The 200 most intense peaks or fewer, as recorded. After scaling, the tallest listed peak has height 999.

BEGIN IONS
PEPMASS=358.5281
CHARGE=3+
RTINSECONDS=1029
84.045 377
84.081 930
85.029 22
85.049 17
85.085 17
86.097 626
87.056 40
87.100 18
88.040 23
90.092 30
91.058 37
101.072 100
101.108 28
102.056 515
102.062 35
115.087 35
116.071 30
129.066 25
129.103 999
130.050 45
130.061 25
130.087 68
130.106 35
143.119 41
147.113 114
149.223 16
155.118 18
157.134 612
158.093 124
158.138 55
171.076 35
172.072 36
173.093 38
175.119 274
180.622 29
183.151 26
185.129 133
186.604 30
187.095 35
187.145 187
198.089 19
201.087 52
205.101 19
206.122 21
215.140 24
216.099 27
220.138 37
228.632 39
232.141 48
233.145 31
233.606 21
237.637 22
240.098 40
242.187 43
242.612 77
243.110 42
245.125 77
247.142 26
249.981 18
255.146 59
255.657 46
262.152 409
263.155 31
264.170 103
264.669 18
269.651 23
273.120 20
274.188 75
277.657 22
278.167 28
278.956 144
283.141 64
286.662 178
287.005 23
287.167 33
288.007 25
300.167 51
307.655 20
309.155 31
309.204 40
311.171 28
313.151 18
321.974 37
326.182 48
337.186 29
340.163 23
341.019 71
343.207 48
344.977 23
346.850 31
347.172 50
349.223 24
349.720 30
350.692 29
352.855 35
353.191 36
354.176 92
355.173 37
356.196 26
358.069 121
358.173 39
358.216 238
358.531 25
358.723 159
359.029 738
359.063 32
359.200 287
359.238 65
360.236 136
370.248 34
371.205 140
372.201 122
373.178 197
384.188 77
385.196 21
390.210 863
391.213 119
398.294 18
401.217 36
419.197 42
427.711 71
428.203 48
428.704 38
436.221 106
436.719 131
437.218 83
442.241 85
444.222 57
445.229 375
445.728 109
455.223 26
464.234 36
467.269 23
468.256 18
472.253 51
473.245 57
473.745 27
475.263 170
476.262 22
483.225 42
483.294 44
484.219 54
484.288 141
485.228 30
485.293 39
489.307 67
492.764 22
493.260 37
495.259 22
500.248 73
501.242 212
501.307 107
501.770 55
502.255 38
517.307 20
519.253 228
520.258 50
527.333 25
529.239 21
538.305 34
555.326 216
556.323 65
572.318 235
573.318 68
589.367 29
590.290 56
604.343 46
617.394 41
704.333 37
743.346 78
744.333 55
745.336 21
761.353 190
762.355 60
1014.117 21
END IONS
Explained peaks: 84.05 E-H2O immonium; 84.08 K-NH3 immonium; 85.05 E-H2O immonium iso1; 85.09 K-NH3 immonium iso1; 86.10 L/I immonium; 87.06 N immonium; 87.10 L/I immonium iso1; 101.07 Q immonium; 101.11 K immonium; 102.06 E immonium; 157.13 a2; 158.09 y1-NH3; 158.14 a2 iso1; 172.07 internal-GN; 173.09 internal-AE-CO; 175.12 y1; 185.13 b2; 186.60 y3-H2O++; 187.10 y3-NH3++; 198.09 internal-QS-H2O; 201.09 internal-AE; 216.10 internal-QS; 242.19 internal-IK; 243.11 internal-GNA; 245.13 y2-NH3; 262.15 y2; 263.16 y2 iso1; 269.65 b6-NH3++; 278.17 b6++; 300.17 internal-KGN; 352.86 parent-NH3+++; 353.19 parent-NH3+++ iso1; 358.53 parent+++; 370.25 b4; 371.21 internal-KGNA; 372.20 y3-H2O; 390.21 y3; 391.21 y3 iso1; 436.22 y8-H2O++; 436.72 y8-NH3++; 437.22 y8-NH3++ iso1; 445.23 y8++; 445.73 y8++ iso1; 484.29 b5; 485.29 b5 iso1; 492.76 y9-H2O++; 493.26 y9-NH3++; 501.24 y4-H2O; 501.77 y9++; 519.25 y4; 520.26 y4 iso1; 527.33 a6; 538.31 b6-NH3; 555.33 b6; 590.29 y5; 704.33 y6; 743.35 y7-H2O; 744.33 y7-NH3; 745.34 y7-NH3 iso1; 761.35 y7; 762.36 y7 iso1
Proposed sequence: AIKGNAEQSR
Reliability: confident
Elemental formula: C43H76N16O16 | Calculated mass: 1072.5625 Da | Bond coverage: 9 of 9 | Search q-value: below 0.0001
Further peaks fit a co-eluting peptide: KTGNTPDGRK (3+, m/z 358.53): 147.11 y1; 360.24 y3; 401.22 b4; 475.26 y4; 572.32 y5

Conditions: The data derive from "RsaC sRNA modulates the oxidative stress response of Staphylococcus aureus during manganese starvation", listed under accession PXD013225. In terms of species, the sample is from Staphylococcus aureus. Sample conditions: material: cytoplasmic proteins; method: label-free nanoLC-MS/MS. Enzyme: trypsin.